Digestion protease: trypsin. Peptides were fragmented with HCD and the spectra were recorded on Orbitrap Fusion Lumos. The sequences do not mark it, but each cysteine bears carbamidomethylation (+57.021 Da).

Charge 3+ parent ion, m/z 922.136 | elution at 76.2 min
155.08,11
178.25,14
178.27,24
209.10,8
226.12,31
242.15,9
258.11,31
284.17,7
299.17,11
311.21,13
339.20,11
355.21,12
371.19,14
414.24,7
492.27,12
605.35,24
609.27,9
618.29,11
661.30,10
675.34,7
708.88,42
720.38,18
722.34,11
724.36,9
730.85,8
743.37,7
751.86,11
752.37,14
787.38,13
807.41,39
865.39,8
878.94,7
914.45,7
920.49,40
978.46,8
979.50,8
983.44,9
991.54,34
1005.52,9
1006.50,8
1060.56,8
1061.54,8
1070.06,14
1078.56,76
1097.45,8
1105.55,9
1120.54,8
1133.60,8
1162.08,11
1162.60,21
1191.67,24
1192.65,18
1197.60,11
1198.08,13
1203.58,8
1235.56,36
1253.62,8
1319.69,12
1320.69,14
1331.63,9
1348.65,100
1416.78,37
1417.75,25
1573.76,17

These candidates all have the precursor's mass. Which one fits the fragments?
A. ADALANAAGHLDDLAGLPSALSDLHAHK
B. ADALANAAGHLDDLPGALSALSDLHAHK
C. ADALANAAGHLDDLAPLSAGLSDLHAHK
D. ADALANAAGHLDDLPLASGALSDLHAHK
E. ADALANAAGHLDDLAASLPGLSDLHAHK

B

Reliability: near certain, 99%
Peak identities: 284.17: y2 | 355.21: y3 | 492.27: y4 | 605.35: y5 | 720.38: y6 | 807.41: y7 | 920.49: y8 | 991.54: y9 | 1078.56: y10 | 1191.67: y11 | 1319.69: y13 | 1416.78: y14 | 708.88: y14²⁺ | 1162.08: y23²⁺ | 1197.60: y24²⁺ | 258.11: b3 | 371.19: b4 | 1005.52: b11 | 1120.54: b12 | 1235.56: b13 | 618.29: b13²⁺ | 1348.65: b14 | 751.86: b16²⁺ | 1573.76: b17 | 787.38: b17²⁺ | 979.50: b21²⁺ | 1060.56: y10-H2O | 1061.54: y10-NH3 | 609.27: b13-H2O²⁺ | 1331.63: b14-NH3 | 878.94: b19-NH3²⁺ | 914.45: b20-NH3²⁺ | 155.08: int PG | 209.10: int HA | 226.12: int PGA | 242.15: int GAL | 299.17: int LAN | 339.20: int LPGA | 752.37: b16²⁺ isotope | 1320.69: y13 isotope